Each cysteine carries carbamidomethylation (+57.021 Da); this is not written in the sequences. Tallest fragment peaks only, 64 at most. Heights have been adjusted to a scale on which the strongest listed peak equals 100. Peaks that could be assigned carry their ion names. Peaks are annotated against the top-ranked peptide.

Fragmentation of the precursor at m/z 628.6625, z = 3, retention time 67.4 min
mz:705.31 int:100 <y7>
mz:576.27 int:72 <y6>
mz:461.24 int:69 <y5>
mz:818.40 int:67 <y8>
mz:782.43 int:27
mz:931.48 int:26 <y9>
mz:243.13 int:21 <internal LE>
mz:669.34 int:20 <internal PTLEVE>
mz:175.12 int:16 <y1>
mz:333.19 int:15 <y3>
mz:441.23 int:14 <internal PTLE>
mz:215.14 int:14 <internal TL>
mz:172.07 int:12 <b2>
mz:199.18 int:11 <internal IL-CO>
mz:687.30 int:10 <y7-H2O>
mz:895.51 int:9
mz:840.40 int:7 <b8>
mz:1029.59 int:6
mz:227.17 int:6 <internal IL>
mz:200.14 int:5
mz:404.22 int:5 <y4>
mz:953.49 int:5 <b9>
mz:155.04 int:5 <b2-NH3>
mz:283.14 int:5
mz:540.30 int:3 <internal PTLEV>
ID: GNPTLEVEILLEDGASAR
Match confidence: 0.99
PTMs: none; Elemental formula: C80H134N22O30; Theoretical neutral mass: 1882.9636 Da; Precursor mass error: +1.1 ppm; Matched intensity: 90%; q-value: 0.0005; Precursor neutral mass: 1882.966 Da

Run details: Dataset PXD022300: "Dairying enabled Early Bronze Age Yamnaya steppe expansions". The proteins were cleaved with trypsin. Source instrument: Q Exactive HF.